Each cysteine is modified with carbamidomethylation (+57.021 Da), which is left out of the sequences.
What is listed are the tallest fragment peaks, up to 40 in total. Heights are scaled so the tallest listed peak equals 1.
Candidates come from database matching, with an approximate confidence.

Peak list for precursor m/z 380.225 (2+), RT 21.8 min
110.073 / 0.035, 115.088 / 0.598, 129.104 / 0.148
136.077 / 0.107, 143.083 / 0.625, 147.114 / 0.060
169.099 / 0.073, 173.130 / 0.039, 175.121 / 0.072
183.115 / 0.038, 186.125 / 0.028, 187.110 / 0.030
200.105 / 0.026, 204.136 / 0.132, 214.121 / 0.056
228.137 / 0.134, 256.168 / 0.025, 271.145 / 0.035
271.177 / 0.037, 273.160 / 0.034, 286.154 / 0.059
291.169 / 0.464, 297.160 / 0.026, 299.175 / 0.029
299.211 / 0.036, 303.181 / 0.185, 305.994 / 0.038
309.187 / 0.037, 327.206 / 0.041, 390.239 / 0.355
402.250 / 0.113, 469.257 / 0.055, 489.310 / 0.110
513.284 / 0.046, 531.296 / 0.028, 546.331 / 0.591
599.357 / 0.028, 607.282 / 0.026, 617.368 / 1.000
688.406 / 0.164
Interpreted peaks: y1 147.11 | y2 204.14 | y3 291.17 | y4 390.24 | y5 489.31 | y6 546.33 | y7 617.37 | y7++ 309.19 | y8 688.41 | b2 143.08 | b3 214.12 | b4 271.15 | y1-H2O 129.10 | y2-NH3 187.11 | y3-H2O 273.16 | y7-H2O 599.36 | a2 115.09 | a3 186.13 | int. AAG 200.11 | int. AGV 228.14 | int. GVV 256.17 | int. AAGV 299.18 | int. AGVV 327.21
Leading candidate: AAAGVVSGK (99%)
Calculated monoisotopic mass: 758.4287 Da; Intensity explained: 82%; Backbone bonds with an ion: 8 of 8; Protein: TBC1 domain family member 15 (TBC1D15, Q8TC07); Protein's organism: Homo sapiens; Residues whose order the peaks leave open: none

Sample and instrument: The sample analysed here came from Homo sapiens. The peptides result from digestion with trypsin. Fragmentation used: HCD.